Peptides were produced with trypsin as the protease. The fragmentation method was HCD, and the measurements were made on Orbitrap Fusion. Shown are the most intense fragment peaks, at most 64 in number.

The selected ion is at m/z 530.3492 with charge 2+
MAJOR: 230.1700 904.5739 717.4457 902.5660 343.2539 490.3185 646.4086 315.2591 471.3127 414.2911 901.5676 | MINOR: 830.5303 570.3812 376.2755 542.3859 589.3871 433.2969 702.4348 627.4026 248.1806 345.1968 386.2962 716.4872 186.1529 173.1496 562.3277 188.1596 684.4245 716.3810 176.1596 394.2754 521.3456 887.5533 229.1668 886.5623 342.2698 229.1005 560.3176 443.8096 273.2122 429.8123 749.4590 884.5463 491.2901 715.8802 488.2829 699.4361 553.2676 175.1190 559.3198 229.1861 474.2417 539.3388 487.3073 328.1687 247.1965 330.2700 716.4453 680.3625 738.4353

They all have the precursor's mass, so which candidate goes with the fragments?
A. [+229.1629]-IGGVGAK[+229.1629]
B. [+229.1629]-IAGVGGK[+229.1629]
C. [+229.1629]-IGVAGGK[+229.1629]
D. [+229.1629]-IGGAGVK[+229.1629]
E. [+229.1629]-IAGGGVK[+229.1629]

B fits best.

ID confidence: confident, 99%
Peak annotations:
y_1	376.2755
y_2	433.2969
y_3	490.3185
y_4	589.3871
y_5	646.4086
y_6	717.4457
b_1	343.2539
b_2	414.2911
b_3	471.3127
b_4	570.3812
b_5	627.4026
b_6	684.4245
a_1	315.2591
a_2	386.2962
a_4	542.3859
p-H2O++	521.3456
whole tag	230.1700